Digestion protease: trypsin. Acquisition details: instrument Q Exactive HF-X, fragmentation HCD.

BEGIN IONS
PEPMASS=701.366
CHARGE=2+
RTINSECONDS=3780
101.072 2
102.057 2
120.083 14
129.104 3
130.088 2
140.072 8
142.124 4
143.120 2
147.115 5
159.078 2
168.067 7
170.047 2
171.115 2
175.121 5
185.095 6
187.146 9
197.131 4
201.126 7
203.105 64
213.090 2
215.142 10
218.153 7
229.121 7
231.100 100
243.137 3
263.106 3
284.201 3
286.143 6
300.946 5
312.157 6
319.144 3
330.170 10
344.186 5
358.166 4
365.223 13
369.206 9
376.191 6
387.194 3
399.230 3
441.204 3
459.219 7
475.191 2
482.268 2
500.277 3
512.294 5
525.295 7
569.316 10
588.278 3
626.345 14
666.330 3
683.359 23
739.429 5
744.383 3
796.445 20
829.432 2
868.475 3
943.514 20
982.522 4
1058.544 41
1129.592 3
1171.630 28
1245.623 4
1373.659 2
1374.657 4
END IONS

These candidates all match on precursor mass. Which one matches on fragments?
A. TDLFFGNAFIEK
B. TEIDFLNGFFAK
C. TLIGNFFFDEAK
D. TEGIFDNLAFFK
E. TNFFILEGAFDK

(B)

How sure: 0.99
Fragment matches:
ion	m/z
b2	231.100
a2	203.105
y9	1058.544
y10	1171.630
y6	683.359
y8	943.514
y7	796.445
immonium F	120.083
y3	365.223
y5	569.316
int(ID)	229.121
y2	218.153
b4	459.219
y2-NH3	201.126
int(IDF)	376.191
y4	512.294
y1	147.115
b3	344.186
int(EID)	358.166
int(DF)	263.106
int(NGF)	319.144
b4-H2O	441.204
b5-H2O	588.278
y6-NH3	666.330
int(EI)	243.137
y1-H2O	129.104
b2-H2O	213.090
immonium E	102.057
y1-NH3	130.088
Probable co-eluting peptide: LTDLGIIEDFNEITGVGHR/3 at m/z 700.37, with y1 175.121, b2 215.142, b3 330.170, y3 369.206, b5 500.277, y5 525.295, y6 626.345, y7 739.429, y8 868.475, y9 982.522, y10 1129.592, y12 1373.659